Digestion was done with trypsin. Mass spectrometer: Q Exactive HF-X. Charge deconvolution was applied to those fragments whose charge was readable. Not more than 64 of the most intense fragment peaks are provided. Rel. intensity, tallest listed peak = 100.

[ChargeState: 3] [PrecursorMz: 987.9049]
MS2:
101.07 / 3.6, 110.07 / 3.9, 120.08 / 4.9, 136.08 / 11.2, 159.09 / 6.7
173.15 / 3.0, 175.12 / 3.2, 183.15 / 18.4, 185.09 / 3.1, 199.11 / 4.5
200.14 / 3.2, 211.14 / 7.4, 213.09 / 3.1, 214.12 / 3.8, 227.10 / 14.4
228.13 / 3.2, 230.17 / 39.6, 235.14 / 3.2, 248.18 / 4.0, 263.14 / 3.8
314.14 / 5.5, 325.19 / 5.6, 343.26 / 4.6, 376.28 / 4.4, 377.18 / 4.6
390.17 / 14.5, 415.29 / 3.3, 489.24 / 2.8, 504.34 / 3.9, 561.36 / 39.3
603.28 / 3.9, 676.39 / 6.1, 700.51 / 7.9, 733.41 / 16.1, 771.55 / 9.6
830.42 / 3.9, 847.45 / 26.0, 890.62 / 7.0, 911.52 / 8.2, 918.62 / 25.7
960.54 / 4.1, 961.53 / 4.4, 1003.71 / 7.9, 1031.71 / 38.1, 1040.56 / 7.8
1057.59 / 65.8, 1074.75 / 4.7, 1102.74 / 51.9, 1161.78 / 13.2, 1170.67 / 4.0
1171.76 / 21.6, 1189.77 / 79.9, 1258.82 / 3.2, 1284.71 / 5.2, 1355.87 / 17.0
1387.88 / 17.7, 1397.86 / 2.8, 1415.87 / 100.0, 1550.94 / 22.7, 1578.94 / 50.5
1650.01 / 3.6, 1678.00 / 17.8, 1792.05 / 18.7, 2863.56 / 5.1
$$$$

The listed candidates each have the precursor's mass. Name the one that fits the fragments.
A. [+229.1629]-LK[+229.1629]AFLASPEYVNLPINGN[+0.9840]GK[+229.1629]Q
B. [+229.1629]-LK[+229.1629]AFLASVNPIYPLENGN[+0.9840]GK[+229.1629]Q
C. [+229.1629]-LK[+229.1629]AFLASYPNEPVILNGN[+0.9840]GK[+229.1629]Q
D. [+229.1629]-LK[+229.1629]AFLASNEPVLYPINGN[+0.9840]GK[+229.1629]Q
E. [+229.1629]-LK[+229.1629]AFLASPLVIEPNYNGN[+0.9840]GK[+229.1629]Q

A
Count of matched b and y ions: 20 for A, 12 for B, 13 for C, 14 for D and 12 for E.

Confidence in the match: 99%
Peaks accounted for:
101.07  imm. Q
120.08  imm. F
136.08  imm. Y
183.15  int LP-CO
185.09  int SP
199.11  int PE-CO
200.14  int NL-CO
211.14  int LP
214.12  int VN
227.10  int PE
228.13  int NL
230.17  intact tag
235.14  int YV-CO
263.14  int YV
314.14  int SPE
325.19  int NLP
343.26  b1
377.18  int YVN
390.17  int PEY
415.29  int GK[+229.1629]
489.24  int PEYV
504.34  y2
561.36  y3
603.28  int PEYVN
676.39  y4
700.51  b2
733.41  y5
771.55  b3
830.42  y6-NH3
847.45  y6
890.62  a4
918.62  b4
960.54  y7
961.53  y7 iso1
1003.71  a5
1031.71  b5
1040.56  y8-NH3
1057.59  y8
1074.75  a6
1102.74  b6
1161.78  a7
1170.67  y9
1171.76  b7-H2O
1189.77  b7
1284.71  y10
1387.88  a9
1397.86  b9-H2O
1415.87  b9
1550.94  a10
1578.94  b10
1650.01  a11
1678.00  b11
1792.05  b12